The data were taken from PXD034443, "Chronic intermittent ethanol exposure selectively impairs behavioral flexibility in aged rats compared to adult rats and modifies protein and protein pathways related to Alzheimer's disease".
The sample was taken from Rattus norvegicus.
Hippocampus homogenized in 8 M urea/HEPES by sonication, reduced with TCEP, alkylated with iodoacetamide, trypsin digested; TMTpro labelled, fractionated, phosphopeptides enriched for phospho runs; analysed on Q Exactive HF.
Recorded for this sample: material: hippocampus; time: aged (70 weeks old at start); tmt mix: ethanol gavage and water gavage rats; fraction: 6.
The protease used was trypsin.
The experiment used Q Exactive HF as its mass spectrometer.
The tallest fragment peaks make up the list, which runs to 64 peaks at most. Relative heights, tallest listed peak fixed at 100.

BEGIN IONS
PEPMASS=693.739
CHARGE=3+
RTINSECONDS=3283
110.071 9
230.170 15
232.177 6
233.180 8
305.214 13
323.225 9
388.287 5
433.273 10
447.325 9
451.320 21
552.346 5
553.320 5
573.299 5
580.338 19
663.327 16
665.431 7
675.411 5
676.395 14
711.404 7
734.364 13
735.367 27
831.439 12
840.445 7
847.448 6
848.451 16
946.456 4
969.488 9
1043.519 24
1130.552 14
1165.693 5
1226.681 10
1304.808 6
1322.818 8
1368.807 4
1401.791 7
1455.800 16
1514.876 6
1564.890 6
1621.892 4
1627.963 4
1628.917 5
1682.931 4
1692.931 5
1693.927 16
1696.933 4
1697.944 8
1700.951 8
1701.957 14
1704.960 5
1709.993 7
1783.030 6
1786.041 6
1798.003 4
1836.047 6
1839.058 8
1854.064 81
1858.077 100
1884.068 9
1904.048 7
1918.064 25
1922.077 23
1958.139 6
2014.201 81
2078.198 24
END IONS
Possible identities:
1. (+304.21)-M(+15.99)ILK(+304.21)EEMEK(+304.21) - 90%
Explained intensity: 12%
Backbone bonds with an ion: 7 of 8
Residues the ladder does not order: M7-E8
Peak assignments:
451.320: y(1)
676.395: b(6)-NH3 2+
305.214: tag ion
969.488: y(5)
840.445: y(4)
1401.791: y(6)
711.404: y(3)
1514.876: y(7)
1304.808: b(6)-CH4SO
1564.890: b(8)-CH4SO
1368.807: b(6)
1627.963: y(8)
Probable co-eluting peptide: (+304.21)-DGGEALVSPDGTVTEAPR (3+, m/z 692.36): y(5) 573.299, b(4) 663.327, b(5) 734.364, b(6) 847.448